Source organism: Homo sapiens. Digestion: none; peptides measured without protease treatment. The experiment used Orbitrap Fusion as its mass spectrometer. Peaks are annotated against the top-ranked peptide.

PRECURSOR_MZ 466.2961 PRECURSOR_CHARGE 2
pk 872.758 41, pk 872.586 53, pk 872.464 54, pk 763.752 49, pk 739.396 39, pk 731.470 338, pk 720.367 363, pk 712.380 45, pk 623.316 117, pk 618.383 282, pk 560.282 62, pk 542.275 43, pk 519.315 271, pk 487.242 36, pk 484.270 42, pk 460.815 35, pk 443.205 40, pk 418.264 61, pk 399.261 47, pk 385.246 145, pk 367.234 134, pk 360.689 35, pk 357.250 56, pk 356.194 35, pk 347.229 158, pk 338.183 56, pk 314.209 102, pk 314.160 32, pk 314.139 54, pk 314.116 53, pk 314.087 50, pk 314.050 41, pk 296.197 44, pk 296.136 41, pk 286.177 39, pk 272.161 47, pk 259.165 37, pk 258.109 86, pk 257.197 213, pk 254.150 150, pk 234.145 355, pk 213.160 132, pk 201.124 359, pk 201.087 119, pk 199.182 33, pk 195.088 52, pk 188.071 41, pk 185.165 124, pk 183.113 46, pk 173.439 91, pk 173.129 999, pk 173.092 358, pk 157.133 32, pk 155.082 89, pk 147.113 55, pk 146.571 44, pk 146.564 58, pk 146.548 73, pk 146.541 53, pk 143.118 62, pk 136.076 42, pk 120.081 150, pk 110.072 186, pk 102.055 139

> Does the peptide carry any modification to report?
No reportable modification.

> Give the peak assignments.
147.113 (y1+), 155.082 (internal TA-H2O), 173.092 (internal TA), 173.129 (a2+), 183.113 (b2-H2O+), 185.165 (internal LV-CO), 201.124 (b2+), 213.160 (internal LV), 234.145 (y2+), 254.150 (internal VTA-H2O), 272.161 (internal VTA), 286.177 (internal TAI), 296.197 (b3-H2O+), 314.209 (b3+), 347.229 (y3+), 385.246 (internal LVTA), 418.264 (y4+), 519.315 (y5+), 618.383 (y6+), 731.470 (y7+)

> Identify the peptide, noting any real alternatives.
SLLVTAISK
P(correct): 99%

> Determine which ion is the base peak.
m/z 173.129 is labelled a2+, which refers to the first 2 residues (SL), charge 1+, minus CO.

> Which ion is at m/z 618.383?
The peak at m/z 618.383 comes from y6+, that is, the last 6 residues (VTAISK), charge 1+.